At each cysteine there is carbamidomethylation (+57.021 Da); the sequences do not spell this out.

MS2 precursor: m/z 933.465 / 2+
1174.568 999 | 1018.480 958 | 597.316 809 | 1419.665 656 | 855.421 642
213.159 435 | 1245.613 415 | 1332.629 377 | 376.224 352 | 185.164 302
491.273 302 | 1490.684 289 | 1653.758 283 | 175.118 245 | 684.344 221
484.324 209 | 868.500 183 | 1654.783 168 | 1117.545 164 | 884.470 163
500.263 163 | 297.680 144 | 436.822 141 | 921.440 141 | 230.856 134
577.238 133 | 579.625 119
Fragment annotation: 175.118 [y1], 185.164 [a2], 213.159 [b2], 376.224 [b3], 500.263 [y4], 597.316 [y5], 684.344 [y6], 855.421 [y8], 1018.480 [y9], 1117.545 [y10], 1174.568 [y11], 1245.613 [y12], 1332.629 [y13], 1419.665 [y14], 1490.684 [y15], 1653.758 [y16]
Top candidate: VIYASSAGVYGNSPPPMR (near certain)
Formula: C83H128N22O25S
Monoisotopic mass: 1864.9142 Da
Explained intensity: 80%
From protein: ADP-L-glycero-D-manno-heptose-6-epimerase (rfaD, O66675)
Protein's organism: Aquifex aeolicus
Measured neutral mass: 1864.915 Da

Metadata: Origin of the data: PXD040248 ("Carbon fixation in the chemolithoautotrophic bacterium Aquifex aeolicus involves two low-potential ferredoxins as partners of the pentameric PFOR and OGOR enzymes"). Origin (species): Aquifex aeolicus. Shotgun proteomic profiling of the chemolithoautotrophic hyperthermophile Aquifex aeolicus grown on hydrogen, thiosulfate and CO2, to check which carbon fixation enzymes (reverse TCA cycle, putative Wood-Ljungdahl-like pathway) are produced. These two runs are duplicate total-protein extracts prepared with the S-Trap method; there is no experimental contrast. Recorded for this sample: strain: VF5; material: cells; medium: SME mineral medium with thiosulfate under H2/CO2; time: late exponential phase; extract: total protein extract (5% SDS), S-Trap digestion. Peptides were generated by digestion with trypsin. The spectra come from Q Exactive, and fragmentation was by HCD.